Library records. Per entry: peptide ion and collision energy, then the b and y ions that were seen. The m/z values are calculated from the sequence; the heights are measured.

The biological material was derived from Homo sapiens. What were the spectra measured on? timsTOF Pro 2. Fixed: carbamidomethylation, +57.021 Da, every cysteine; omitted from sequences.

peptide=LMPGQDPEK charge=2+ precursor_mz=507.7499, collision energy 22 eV
245.132	18	b2
373.208	36	y3
488.235	16	y4
616.294	15	y5
673.315	18	y6
770.368	100	y7
901.408	9	y8

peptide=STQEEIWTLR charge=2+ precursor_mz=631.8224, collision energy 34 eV
389.251	40	y3
446.188	40	b4
575.231	32	b5
575.330	70	y4
688.414	100	y5
817.457	48	y6
946.499	33	y7
1074.558	28	y8
1088.526	18	b9

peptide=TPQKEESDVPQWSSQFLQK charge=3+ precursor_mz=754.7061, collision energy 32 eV
455.261	55	b4
458.206	87	b8²⁺
507.741	61	b9²⁺
512.267	38	y8²⁺
535.324	41	y4
556.267	27	b10²⁺
620.296	66	b11²⁺
624.822	91	y10²⁺
663.382	54	y5
713.336	64	b12²⁺
713.346	49	b6
750.414	59	y6
756.852	46	b13²⁺
837.446	100	y7
915.405	16	b8
1014.474	67	b9
1023.526	50	y8
1058.503	67	b18²⁺
1151.584	35	y9
1239.585	38	b11
1248.637	27	y10

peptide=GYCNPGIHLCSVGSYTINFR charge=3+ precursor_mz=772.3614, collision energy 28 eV
381.123	72	b3
495.166	52	b4
549.314	60	y4
586.752	61	b10²⁺
630.268	70	b11²⁺
650.362	90	y5
751.829	90	b14²⁺
900.457	54	y7
910.959	69	y16²⁺
957.479	59	y8
967.981	100	y17²⁺
1012.467	71	b9
1047.996	62	y18²⁺
1056.547	65	y9
1143.579	69	y10

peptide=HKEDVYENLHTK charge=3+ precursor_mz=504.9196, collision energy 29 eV
248.160	49	y2
266.161	50	b2
385.219	45	y3
395.204	32	b3
510.231	84	b4
564.770	48	b9²⁺
609.299	61	b5
612.346	100	y5
688.346	22	y11²⁺
741.389	36	y6
772.362	8	b6
901.405	32	b7
904.452	59	y7
1003.521	30	y8
1015.448	19	b8
1128.532	36	b9

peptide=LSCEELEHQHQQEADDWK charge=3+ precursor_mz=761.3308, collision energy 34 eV
333.192	53	y2
490.197	44	b4
510.225	95	y8²⁺
563.246	62	y4
578.755	54	y9²⁺
632.275	5	b10²⁺
711.313	53	y11²⁺
732.323	20	b6
775.835	55	y12²⁺
891.384	31	y7
896.898	57	y14²⁺
917.887	22	b15²⁺
961.419	100	y15²⁺
975.400	54	b16²⁺
1041.435	77	y16²⁺
1068.440	51	b17²⁺
1084.951	38	y17²⁺

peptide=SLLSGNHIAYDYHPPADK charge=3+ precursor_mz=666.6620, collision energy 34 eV
314.207	36	b3
430.230	40	y4
527.282	48	y5
572.304	37	b6
664.341	25	y6
667.822	34	b12²⁺
709.363	30	b7
822.447	56	b8
827.405	79	y7
842.889	100	y15²⁺
899.431	23	y16²⁺
926.437	67	b17²⁺
942.432	30	y8
955.973	51	y17²⁺
1105.495	39	y9
1176.532	38	y10
1471.696	18	b13

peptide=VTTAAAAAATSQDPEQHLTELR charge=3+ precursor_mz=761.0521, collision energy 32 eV
373.208	64	b4
444.245	69	b5
515.282	39	b6
561.799	53	y9²⁺
586.320	15	b7
631.377	45	y5
657.357	29	b8
726.857	72	y12²⁺
728.394	59	b9
768.436	19	y6
777.381	38	y13²⁺
812.900	40	y14²⁺
848.418	100	y15²⁺
883.937	56	y16²⁺
919.456	78	y17²⁺
954.974	49	y18²⁺
990.493	46	y19²⁺
1041.016	15	y20²⁺
1091.540	80	y21²⁺
1122.590	19	y9
1365.676	39	y11
1385.654	44	b15